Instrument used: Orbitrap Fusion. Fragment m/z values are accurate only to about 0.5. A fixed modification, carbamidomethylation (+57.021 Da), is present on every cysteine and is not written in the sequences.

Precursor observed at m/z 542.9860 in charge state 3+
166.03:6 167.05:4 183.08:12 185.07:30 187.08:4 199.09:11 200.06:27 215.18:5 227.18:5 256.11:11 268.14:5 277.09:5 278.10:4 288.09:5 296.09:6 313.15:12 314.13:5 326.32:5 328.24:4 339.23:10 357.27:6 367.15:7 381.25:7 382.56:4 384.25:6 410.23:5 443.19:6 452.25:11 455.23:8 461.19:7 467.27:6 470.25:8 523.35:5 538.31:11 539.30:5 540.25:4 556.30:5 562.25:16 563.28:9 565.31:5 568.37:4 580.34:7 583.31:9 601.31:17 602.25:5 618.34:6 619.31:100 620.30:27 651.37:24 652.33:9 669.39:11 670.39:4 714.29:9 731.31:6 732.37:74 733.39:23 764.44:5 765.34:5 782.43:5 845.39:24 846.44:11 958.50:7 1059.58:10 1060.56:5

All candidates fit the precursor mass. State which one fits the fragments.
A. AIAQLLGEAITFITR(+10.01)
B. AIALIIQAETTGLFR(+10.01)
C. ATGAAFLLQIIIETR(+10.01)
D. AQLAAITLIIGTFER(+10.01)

D fits best.

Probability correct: 99%
Peak assignments: 183.08: b2-NH3 | 185.07: y1 | 200.06: b2 | 313.15: b3 | 384.25: b4 | 443.19: y3-H2O | 455.23: b5 | 461.19: y3 | 562.25: y4 | 568.37: b6 | 601.31: y5-H2O | 619.31: y5 | 620.30: y5 iso1 | 651.37: b7-H2O | 652.33: b7-H2O iso1 | 669.39: b7 | 670.39: b7 iso1 | 714.29: y13(2+) or y6-H2O | 732.37: y6 | 733.39: y6 iso1 | 764.44: b8-H2O | 782.43: b8 | 845.39: y7 | 846.44: y7 iso1 | 958.50: y8 | 1059.58: y9 | 1060.56: y9 iso1